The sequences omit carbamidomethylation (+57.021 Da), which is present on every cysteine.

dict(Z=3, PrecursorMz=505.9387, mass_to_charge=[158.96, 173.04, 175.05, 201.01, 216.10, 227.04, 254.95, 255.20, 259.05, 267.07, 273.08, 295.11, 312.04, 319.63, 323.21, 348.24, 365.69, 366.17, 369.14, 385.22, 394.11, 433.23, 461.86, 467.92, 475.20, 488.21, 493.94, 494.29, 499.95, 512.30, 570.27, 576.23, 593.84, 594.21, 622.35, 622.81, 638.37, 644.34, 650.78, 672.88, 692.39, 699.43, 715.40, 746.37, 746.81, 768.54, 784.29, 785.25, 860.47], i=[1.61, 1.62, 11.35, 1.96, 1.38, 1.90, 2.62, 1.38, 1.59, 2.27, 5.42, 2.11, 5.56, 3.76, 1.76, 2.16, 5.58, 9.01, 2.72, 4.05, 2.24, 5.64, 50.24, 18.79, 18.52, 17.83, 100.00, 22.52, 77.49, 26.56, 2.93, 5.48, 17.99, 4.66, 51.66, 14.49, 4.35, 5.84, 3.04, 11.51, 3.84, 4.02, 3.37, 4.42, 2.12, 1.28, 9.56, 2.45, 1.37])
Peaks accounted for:
499.95: precursor-H2O 3+
622.35: y12 2+
461.86: y9 2+
512.30: y10 2+
467.92: y14 3+
475.20: b6-H2O
593.84: y11 2+
488.21: b12 2+
672.88: y13 2+
175.05: y1
433.23: y8 2+
312.04: b5-H2O
576.23: b7-H2O
273.08: b4
594.21: b7
638.37: y5
692.39: y14-H2O 2+
319.63: y5 2+
Sequences that fit: {"GGGTGYTGGAVPLRPR": "99%"}
Precursor mass error: -0.7 ppm
Intensity explained: 60%
Bonds covered: 10 of 15
From protein: FAD-linked oxidase (BAE27_12315, A0A1E7YK78)
Protein positions: 194-209
Protein's organism: Acidithiobacillus caldus
Neutral mass: 1514.794 Da
Stretches of unproven order: G9-V11, L13-P15

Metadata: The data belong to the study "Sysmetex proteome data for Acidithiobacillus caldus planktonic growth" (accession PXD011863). Sample organism: Acidithiobacillus caldus. Experimental condition: material: planktonic cells. Proteolytic enzyme: trypsin. The measurements were made on LTQ Orbitrap Elite. Fragment m/z values are accurate only to about 0.5.